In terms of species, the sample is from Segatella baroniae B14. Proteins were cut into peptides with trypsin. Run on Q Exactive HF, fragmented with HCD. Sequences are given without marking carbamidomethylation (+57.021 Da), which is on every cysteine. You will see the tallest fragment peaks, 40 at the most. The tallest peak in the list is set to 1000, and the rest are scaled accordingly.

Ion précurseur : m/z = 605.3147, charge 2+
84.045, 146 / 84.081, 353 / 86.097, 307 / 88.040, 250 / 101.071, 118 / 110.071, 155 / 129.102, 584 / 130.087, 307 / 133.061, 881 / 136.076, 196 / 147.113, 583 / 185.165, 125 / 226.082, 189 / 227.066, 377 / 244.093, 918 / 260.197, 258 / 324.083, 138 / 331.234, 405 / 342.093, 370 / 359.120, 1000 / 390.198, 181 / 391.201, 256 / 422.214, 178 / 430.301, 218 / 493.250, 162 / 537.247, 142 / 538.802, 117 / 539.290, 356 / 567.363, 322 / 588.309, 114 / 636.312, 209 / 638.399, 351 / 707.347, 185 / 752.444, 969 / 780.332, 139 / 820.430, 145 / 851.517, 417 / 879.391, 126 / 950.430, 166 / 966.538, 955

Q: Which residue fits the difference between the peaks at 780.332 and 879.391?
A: The two peaks differ by 99.059; this matches valine (V), residue mass 99.068.

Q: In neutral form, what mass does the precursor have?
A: Neutral mass = 2 × (m/z − 1.00728) = 1208.615 Da.

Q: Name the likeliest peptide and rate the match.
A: DQDVNAHVALK (very high)

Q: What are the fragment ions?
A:
immonium Q-NH3	84.045
immonium K-NH3	84.081
immonium L/I	86.097
a1	88.040
immonium Q	101.071
immonium H	110.071
y1-H2O	129.102
y1-NH3	130.087
y1	147.113
b2-H2O	226.082
b2-NH3	227.066
b2	244.093
y2	260.197
y3	331.234
b3-NH3	342.093
b3	359.120
internal-VNAH	422.214
y4	430.301
y10-H2O++	538.802
y10-NH3++	539.290
y5	567.363
y6	638.399
y7	752.444
b7	780.332
y8	851.517
b8	879.391
b9	950.430
y9	966.538

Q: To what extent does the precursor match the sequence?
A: Calculated m/z 605.3148 implies an error of -0.1 ppm.

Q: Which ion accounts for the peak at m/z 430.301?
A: The signal at m/z 430.301 corresponds to y4, namely the last 4 residues (VALK), charge 1+.

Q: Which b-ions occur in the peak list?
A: b2, b3, b7, b8 and b9.